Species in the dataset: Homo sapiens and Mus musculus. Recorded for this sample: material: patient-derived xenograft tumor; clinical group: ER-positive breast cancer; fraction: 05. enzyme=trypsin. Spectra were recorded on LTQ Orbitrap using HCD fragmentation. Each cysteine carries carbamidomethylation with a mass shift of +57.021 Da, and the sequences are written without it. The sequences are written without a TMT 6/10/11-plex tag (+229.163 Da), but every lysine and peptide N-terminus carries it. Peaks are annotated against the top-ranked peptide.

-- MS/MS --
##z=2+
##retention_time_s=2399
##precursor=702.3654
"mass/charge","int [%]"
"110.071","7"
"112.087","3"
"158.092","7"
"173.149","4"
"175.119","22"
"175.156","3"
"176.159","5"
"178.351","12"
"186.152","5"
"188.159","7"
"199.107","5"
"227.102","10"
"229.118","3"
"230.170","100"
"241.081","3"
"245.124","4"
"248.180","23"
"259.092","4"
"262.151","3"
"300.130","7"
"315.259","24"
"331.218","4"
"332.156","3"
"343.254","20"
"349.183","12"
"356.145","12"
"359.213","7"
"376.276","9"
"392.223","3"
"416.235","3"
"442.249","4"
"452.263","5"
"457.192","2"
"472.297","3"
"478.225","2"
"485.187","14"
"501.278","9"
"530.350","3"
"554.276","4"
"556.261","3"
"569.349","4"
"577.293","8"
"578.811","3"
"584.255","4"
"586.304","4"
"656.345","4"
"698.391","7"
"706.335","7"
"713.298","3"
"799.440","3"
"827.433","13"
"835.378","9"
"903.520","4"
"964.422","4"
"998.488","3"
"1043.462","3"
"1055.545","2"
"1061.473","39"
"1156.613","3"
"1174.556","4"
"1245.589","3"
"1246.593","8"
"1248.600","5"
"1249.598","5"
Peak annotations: y1 +R at 175.12; y2 +S at 262.15; y3 +S at 349.18; y4 +E at 478.23; y5 +V at 577.29; y6 +E at 706.34; y7 +E at 835.38; y8 +E at 964.42; y9 +P at 1061.47; b1 +L at 343.25; b3 +PE at 569.35; b4 +E at 698.39; b5 +E at 827.43; b7 +VE at 1055.55; y1-NH3 at 158.09; y2-NH3 at 245.12; y3-NH3 at 332.16; y9-H2O at 1043.46; a1 at 315.26; a5 at 799.44; int PEE at 356.15; int PEEE at 485.19; int PEEEV at 584.26; int PEEEVE at 713.30; R-NH3 immonium at 112.09; whole tag at 230.17
Assignment: LPEEEVESSR [almost certain]
Molecular formula: C56[13C]4H99N14[15N]O23
Monoisotopic mass: 1402.7143 Da
Share of listed intensity explained: 62%
Bonds covered: 9 of 9
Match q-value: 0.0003
Taxon: Homo sapiens